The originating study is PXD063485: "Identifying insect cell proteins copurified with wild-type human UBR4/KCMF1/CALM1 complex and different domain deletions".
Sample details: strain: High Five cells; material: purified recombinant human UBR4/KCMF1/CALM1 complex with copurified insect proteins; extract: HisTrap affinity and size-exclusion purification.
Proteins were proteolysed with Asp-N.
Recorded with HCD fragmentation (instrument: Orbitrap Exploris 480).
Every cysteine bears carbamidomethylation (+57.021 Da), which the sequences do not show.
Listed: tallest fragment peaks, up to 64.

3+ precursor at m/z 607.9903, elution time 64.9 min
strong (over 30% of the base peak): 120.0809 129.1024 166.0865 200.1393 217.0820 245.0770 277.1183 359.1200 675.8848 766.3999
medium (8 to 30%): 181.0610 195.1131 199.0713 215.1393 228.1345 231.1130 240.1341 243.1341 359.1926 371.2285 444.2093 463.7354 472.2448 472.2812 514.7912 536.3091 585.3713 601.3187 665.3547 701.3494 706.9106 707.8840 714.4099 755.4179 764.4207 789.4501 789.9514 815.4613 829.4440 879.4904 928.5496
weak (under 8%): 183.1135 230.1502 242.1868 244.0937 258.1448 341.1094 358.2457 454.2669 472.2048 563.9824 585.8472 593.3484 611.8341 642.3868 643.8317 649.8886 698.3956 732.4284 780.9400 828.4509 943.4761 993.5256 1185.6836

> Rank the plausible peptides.
DENIKTKNITEKIEF, probability 0.99

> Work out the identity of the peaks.
- imm F, 120.0809
- y1, 166.0865
- NI-CO internal, 200.1393
- IT internal, 215.1393
- a2, 217.0820
- NI internal, 228.1345
- KT internal, 230.1502
- EK-H2O internal, 240.1341
- IK internal, 242.1868
- IE internal, 243.1341
- EN internal, 244.0937
- b2, 245.0770
- EK internal, 258.1448
- y2-H2O, 277.1183
- b3-H2O, 341.1094
- KTK internal, 358.2457
- b3, 359.1200
- TEK internal, 359.1926
- EKI internal, 371.2285
- a4, 444.2093
- b8-NH3^2+, 463.7354
- b4, 472.2048
- b8^2+, 472.2448
- ITEK internal, 472.2812
- y4, 536.3091
- y10^2+, 611.8341
- b11^2+, 643.8317
- y5, 665.3547
- y11^2+, 675.8848
- b6, 701.3494
- b12^2+, 707.8840
- y12^2+, 732.4284
- b13-H2O^2+, 755.4179
- b13^2+, 764.4207
- y6, 766.3999
- y13-NH3^2+, 780.9400
- y13^2+, 789.4501
- y13^2+ isotope, 789.9514
- b7, 829.4440
- y7, 879.4904
- b8, 943.4761
- y8, 993.5256

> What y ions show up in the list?
y1, y4, y5, y6, y7, y8, y10, y11, y12 and y13.

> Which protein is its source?
Eukaryotic translation initiation factor 3 subunit K (LOC113497375, A0A7E5VWI8), residues 190 to 204.

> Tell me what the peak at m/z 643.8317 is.
The identity of the m/z 643.8317 peak is b11^2+: the first 11 residues (DENIKTKNITE), charge 2+.